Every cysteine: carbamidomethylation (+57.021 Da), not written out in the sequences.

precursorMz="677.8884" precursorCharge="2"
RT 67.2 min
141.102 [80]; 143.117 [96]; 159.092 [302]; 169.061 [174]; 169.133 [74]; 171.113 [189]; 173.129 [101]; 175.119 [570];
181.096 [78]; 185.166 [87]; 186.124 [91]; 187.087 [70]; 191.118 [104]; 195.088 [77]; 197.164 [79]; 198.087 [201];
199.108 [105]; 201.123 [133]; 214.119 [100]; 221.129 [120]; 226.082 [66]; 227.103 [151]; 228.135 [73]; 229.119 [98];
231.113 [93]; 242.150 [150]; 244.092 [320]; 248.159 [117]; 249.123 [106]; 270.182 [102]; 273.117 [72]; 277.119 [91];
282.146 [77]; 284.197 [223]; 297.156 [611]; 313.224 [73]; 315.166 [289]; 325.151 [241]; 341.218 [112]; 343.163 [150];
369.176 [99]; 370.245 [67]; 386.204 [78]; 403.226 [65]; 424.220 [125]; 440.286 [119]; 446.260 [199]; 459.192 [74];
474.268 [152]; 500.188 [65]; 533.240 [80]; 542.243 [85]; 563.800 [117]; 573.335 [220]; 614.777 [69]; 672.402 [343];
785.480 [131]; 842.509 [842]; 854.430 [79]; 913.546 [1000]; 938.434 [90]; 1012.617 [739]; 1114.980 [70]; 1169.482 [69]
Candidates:
- EGGVVAGIVVALDR (high)
Modifications: none
Precursor error: +0.5 ppm
Bonds covered: 10 of 13
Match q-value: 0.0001
Protein's organism: Madurella mycetomatis
Residues whose order the peaks leave open: E1-G3, L12-D13
Identified fragments:
m/z 913.546: y9
m/z 842.509: y8
m/z 1012.617: y10
m/z 175.119: y1
m/z 672.402: y6
m/z 244.092: b3
m/z 315.166: a4
m/z 325.151: b4-H2O
m/z 284.197: int. VAL
m/z 573.335: y5
m/z 171.113: int. VA
m/z 169.061: b2-H2O
m/z 474.268: y4
m/z 242.150: int. AGI
m/z 343.163: b4
m/z 201.123: int. LD-CO
m/z 785.480: y7
m/z 424.220: b5-H2O
m/z 341.218: int. VAGI
m/z 270.182: int. VVA
m/z 214.119: int. GGV
m/z 229.119: int. LD
m/z 143.117: int. VA-CO
m/z 386.204: y3-NH3
m/z 228.135: int. VAG
m/z 273.117: y2-NH3
m/z 226.082: b3-H2O
m/z 403.226: y3

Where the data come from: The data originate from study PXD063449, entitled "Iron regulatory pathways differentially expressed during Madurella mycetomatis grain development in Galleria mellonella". The sample comes from Madurella mycetomatis. Mycelia grown 7 days in iron-deplete medium, ground in liquid nitrogen, SDS lysis, FASP tryptic digest; 250 ng peptides on Dionex RSLCnano with Q Exactive, 2 h 13 min gradient, Top15 DDA; Proteome Discoverer search. Sample details: strain: MM55; material: mycelia; treatment: iron limitation; time: 7 days; medium: iron-deplete yeast nitrogen base with glucose and glutamine, pH 6.5; extract: SDS lysate, FASP tryptic digest. Proteins were subjected to digestion with trypsin. Mass spectrometer: Q Exactive. Fragmentation method: HCD.